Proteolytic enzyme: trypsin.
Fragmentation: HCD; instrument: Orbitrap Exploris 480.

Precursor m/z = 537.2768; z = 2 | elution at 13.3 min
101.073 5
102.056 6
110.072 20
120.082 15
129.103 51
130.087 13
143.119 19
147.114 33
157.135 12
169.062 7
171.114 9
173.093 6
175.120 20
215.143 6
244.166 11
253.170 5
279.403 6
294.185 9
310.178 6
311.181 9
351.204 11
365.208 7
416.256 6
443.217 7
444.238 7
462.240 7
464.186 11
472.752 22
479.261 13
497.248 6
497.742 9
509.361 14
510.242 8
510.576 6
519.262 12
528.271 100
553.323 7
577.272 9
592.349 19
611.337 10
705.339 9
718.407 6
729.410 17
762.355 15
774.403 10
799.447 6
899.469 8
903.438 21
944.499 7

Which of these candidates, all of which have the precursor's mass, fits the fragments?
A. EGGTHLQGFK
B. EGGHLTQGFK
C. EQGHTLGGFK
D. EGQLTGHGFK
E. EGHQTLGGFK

Answer A: EGGTHLQGFK. The counts of b and y ions that match are 10 for A, 7 for B, 5 for C, 6 for D and 6 for E.

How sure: 99%
Peak identities: immonium Q 101.073; a1 102.056; immonium H 110.072; immonium F 120.082; y1-H2O 129.103; y1-NH3 130.087; y1 147.114; b2-H2O 169.062; y2 294.185; y3 351.204; y6²⁺ 365.208; y8²⁺ 444.238; y4-NH3 462.240; b5-H2O 464.186; y9²⁺ 472.752; y4 479.261; precursor-H2O²⁺ 528.271; b6-H2O 577.272; y5 592.349; b7-H2O 705.339; y6 729.410; b8-H2O 762.355; y9 944.499